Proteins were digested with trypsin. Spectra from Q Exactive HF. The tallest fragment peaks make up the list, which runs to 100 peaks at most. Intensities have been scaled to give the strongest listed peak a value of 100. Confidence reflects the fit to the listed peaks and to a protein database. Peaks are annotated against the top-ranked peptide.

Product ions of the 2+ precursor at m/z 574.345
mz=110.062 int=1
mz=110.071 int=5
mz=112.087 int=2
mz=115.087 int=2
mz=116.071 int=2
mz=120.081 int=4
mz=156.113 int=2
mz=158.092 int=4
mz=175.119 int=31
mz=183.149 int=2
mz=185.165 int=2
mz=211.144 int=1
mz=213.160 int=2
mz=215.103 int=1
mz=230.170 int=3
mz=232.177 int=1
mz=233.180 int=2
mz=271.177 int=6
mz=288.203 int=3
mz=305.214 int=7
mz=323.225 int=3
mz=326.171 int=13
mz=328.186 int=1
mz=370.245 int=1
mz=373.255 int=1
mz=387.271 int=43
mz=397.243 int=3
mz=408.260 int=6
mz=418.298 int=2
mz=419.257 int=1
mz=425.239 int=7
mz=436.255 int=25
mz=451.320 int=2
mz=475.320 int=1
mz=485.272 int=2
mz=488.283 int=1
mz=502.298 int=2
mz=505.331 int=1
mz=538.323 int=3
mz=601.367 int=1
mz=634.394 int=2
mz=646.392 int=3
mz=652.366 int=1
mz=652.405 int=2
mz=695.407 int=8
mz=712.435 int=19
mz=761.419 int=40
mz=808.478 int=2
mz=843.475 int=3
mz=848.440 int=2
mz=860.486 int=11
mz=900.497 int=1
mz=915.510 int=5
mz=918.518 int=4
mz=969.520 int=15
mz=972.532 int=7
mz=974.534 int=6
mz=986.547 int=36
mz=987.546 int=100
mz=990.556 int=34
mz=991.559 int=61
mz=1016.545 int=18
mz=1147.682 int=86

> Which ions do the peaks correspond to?
1147.682 precursor, 387.271 y3, 761.419 b4, 175.119 y1, 436.255 b1, 712.435 y6, 326.171 internal PLD, 860.486 b5, 695.407 y6-NH3, 425.239 internal PLDV, 305.214 tag ion, 271.177 y2-NH3, 408.260 a1, 158.092 y1-NH3, 538.323 internal PLDVL, 288.203 y2, 646.392 b3, 502.298 y4, 485.272 y4-NH3, 112.087 immonium R-NH3, 370.245 y3-NH3, 328.186 internal LDV

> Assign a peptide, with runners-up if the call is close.
[TMTpro]-MPLDVLR
Confidence: firm, 99%

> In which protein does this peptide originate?
Ras-related protein Rab-12 (Rab12, P35284), residues 207 to 213; the same sequence is also encoded elsewhere (other genes: 1).

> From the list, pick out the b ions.
b1, b3, b4 and b5.

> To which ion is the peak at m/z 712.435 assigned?
The ion observed at m/z 712.435 is y6. It represents the last 6 residues (PLDVLR), charge 1+.